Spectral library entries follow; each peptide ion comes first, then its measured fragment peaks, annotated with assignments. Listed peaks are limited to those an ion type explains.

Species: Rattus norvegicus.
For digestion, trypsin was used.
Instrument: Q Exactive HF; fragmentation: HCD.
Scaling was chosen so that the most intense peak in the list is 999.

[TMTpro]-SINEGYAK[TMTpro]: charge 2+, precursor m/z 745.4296
136.0757 167 immonium Y
305.2140 773 tag ion
364.2507 216 a1+
392.2458 996 b1+
451.3195 999 y1+
477.3350 178 a2+
487.3196 104 b2-H2O+
505.3300 304 b2+
522.3568 669 y2+
591.3788 86 a3+
619.3732 388 b3+
685.4193 188 y3+
720.4208 128 a4+
742.4419 414 y4+
748.4156 471 b4+
805.4374 384 b5+
871.4850 133 y5+
940.5045 303 a6+
968.4996 366 b6+
985.5279 169 y6+
1039.5367 168 b7+
Match confidence: 0.99

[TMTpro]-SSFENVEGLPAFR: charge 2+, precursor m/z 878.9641
120.0811 659 immonium F
158.0925 251 y1-NH3+
175.1191 999 y1+
305.2143 954 tag ion
392.2464 349 b1+
473.2507 403 y4-NH3+
479.2792 168 b2+
490.2774 502 y4+
566.2930 183 y10++
626.3492 160 b3+
660.3831 766 y6+
755.3903 215 b4+
869.4336 336 b5+
1002.5382 339 y9+
Match confidence: 0.99

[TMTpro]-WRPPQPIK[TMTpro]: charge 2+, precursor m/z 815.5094
305.2148 712 tag ion
323.1717 248 internal-PPQ
451.3206 771 y1+
463.2994 327 a1+
491.2945 564 b1+
492.3136 96 y6++
533.3094 156 internal-PPQPI
619.4013 256 a2+
630.3693 778 b2-NH3+
647.3959 999 b2+
661.4579 859 y3+
772.4889 139 y4-NH3+
806.9962 98 p-NH3++
886.5695 145 y5+
941.5654 275 a5+
952.5342 291 b5-NH3+
969.5604 214 b5+
983.6226 669 y6+
1151.7030 455 a7+
1179.6978 127 b7+
Match confidence: 0.98

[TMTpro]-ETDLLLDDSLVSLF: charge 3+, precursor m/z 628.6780
120.0811 571 immonium F
166.0864 249 y1+
173.1286 242 internal-SL-CO
199.1807 44 internal-LL-CO
201.1235 121 internal-SL
203.0665 44 internal-DS
227.1756 34 internal-LL
229.1183 63 internal-DL
231.0613 51 internal-DD
279.1703 77 y2+
282.1816 43 internal-SLV-H2O
300.0827 149 internal-DDS-H2O
300.1921 33 internal-SLV
305.2143 74 tag ion
318.0932 121 internal-DDS
342.2024 36 internal-DLL
344.1455 58 internal-LDD
431.1774 52 internal-LDDS
434.2573 118 b1+
535.3049 39 b2+
650.3320 999 b3+
735.4212 68 a4+
763.4163 741 b4+
848.5070 55 a5+
876.5001 460 b5+
989.5826 49 b6+
Match confidence: 0.99